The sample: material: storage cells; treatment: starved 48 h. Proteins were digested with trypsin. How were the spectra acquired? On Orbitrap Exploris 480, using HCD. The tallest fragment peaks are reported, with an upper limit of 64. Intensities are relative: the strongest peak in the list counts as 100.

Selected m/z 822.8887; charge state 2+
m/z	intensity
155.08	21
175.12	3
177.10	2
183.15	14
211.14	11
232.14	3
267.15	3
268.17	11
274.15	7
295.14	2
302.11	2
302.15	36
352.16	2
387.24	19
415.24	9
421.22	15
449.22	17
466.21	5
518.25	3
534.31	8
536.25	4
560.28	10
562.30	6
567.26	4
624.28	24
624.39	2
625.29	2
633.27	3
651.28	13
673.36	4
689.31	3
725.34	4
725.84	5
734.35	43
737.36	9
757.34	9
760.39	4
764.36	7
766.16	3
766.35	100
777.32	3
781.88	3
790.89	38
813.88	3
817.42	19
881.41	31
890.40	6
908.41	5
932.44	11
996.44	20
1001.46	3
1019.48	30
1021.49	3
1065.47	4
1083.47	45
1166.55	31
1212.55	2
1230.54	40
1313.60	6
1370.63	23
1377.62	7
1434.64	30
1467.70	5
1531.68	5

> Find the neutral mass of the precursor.
1643.763 Da. Working: subtract the proton mass 1.00728 from the m/z, then multiply by 2.

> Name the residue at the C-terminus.
It is arginine (R).

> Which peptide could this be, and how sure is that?
IPGFFSDGSIGTSM(ox)GR
Estimated confidence: confident, 99%
Alternative assignments: none

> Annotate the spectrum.
int(PG) at 155.08, y1 at 175.12, a2 at 183.15, b2 at 211.14, y2 at 232.14, int(FF-CO) at 267.15, b3 at 268.17, int(FF) at 295.14, int(PGF) at 302.15, int(GFF) at 352.16, a4 at 387.24, b4 at 415.24, int(PGFF) at 449.22, y4 at 466.21, a5 at 534.31, int(PGFFS) at 536.25, y6-CH4SO at 560.28, b5 at 562.30, y5 at 567.26, y6 at 624.28, int(PGFFSD) at 651.28, y7-CH4SO at 673.36, y13++ at 689.31, y15-CH4SO++ at 734.35, y7 at 737.36, y15-H2O++ at 757.34, b7 at 764.36, y15++ at 766.35, precursor-CH4SO++ at 790.89, precursor-H2O++ at 813.88, y9-CH4SO at 817.42, y9 at 881.41, b9-H2O at 890.40, b9 at 908.41, y10-CH4SO at 932.44, y10 at 996.44, y11-CH4SO at 1019.48, b10 at 1021.49, y11-H2O at 1065.47, y11 at 1083.47, y12-CH4SO at 1166.55, y12 at 1230.54, y14-CH4SO at 1370.63, y13 at 1377.62, y14 at 1434.64, y15 at 1531.68

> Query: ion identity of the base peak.
The identity of the m/z 766.35 peak is y15++: the last 15 residues (PGFFSDGSIGTSMGR), charge 2+.